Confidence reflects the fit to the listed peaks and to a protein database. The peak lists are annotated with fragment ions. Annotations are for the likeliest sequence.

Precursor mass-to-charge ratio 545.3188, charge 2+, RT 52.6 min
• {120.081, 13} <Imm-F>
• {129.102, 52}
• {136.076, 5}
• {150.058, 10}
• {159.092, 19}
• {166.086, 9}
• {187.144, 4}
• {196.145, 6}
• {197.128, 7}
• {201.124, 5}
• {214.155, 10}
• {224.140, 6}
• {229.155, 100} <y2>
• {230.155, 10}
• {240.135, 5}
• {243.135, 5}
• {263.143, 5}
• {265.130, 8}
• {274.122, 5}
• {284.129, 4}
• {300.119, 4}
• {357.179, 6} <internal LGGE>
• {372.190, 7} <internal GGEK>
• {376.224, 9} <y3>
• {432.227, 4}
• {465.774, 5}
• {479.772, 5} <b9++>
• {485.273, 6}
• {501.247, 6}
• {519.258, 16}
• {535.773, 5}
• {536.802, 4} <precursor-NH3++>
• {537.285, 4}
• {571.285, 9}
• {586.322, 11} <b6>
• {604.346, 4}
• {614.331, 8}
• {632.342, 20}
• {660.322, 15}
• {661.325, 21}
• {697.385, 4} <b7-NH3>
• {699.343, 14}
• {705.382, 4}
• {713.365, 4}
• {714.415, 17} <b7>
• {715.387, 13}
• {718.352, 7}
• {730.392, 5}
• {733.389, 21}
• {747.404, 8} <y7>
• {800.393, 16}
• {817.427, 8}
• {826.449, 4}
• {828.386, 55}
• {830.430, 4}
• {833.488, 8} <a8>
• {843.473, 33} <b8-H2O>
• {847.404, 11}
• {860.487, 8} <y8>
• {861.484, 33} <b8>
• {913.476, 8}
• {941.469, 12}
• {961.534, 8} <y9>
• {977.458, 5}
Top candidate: KTLGGEKFPL
Estimated probability: 99%
Modified residues: none
Elemental formula: C51H84N12O14
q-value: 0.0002
Protein match: Synapsin-2 (SYN2, Q92777)
Position in protein: 237-246

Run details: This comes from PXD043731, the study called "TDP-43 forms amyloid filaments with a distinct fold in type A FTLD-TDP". Sample source (organism): Homo sapiens. Digested with chymotrypsin. Fragmentation was carried out by HCD, with Orbitrap Eclipse as the instrument.